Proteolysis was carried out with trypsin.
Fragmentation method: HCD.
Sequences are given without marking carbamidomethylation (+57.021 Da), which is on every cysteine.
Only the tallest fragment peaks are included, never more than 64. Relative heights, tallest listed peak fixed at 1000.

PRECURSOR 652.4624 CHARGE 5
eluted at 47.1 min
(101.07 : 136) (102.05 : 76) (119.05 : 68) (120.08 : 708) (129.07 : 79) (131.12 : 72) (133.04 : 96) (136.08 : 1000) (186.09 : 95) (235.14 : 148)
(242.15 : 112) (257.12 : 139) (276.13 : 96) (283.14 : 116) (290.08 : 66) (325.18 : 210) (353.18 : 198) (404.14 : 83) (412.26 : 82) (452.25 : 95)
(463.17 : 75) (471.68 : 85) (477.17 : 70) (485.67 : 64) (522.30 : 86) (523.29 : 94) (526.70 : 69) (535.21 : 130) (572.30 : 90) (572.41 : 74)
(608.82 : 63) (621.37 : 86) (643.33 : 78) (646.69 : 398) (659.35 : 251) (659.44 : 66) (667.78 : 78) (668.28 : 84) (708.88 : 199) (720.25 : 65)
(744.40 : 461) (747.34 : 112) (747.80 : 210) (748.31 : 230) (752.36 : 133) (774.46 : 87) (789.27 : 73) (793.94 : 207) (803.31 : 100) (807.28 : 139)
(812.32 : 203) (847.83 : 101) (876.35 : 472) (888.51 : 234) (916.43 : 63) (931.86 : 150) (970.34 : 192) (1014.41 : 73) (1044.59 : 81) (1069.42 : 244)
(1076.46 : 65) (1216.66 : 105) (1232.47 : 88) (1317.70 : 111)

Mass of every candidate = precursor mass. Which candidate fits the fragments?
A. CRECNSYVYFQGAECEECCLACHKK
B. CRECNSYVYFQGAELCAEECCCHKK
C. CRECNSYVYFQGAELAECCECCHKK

Candidate A, CRECNSYVYFQGAECEECCLACHKK. Compare the matched b and y ions: 18 for A, 14 for B and 14 for C.

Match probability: 99%
Explained peaks:
101.07  immonium Q
102.05  immonium E
120.08  immonium F
129.07  internal GA
133.04  a1
136.08  immonium Y
186.09  internal QG
257.12  internal QGA
276.13  internal FQ
290.08  internal EC
404.14  b6^2
412.26  y3
477.17  b7-NH3^2
485.67  b7^2
526.70  b8-NH3^2
535.21  b8^2
572.30  y4
643.33  y5
667.78  y10^2
668.28  y10^2+i
720.25  b5
747.80  y11^2
789.27  b6-H2O
803.31  y12-H2O^2
807.28  b6
812.32  y12^2
847.83  y13^2
876.35  y14^2
916.43  y7
931.86  y15-NH3^2
970.34  b7
1069.42  b8
1076.46  y8
1232.47  b9